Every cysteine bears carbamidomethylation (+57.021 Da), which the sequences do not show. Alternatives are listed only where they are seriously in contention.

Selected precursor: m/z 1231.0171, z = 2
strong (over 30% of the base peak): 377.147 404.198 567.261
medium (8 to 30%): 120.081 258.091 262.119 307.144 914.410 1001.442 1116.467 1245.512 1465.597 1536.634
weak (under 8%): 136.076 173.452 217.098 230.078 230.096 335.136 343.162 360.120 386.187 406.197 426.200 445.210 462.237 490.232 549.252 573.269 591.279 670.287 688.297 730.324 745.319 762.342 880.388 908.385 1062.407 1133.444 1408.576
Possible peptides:
1) FNDLTNGYAGYEDSPSYYPCK (confidence 0.99)
Modified residues: only the fixed ones | Monoisotopic mass: 2460.0216 Da | Mass error: -0.8 ppm | Cleavages seen: 16 of 20 | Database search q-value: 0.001 | Specificity: one end was not made by the enzyme
Fragment annotation: 307.144 [y2], 404.198 [y3], 567.261 [y4], 730.324 [y5], 914.410 [y7], 1001.442 [y8], 1116.467 [y9], 1245.512 [y10], 1408.576 [y11], 1465.597 [y12], 1536.634 [y13], 262.119 [b2], 377.147 [b3], 490.232 [b4], 591.279 [b5], 762.342 [b7], 386.187 [y3-H2O], 549.252 [y4-H2O], 360.120 [b3-NH3], 573.269 [b5-H2O], 688.297 [b6-NH3], 745.319 [b7-NH3], 908.385 [b8-NH3], 462.237 [a4], 230.078 [int(ND)], 230.096 [int(PC-CO)], 258.091 [int(PC)], 335.136 [int(NGY)], 343.162 [int(NDL)], 120.081 [imm F], 136.076 [imm Y]

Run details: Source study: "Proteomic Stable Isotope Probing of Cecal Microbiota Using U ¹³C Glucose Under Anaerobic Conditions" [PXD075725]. The sample: organism: mouse cecal microbiota; treatment: 100% U-13C glucose labelling; medium: deoxygenated M9 medium with 0.3 g/L sodium thioglycolate; setting: anaerobic incubation. Digestion protease: trypsin. The instrument was Orbitrap Fusion Lumos, and the fragmentation method was HCD.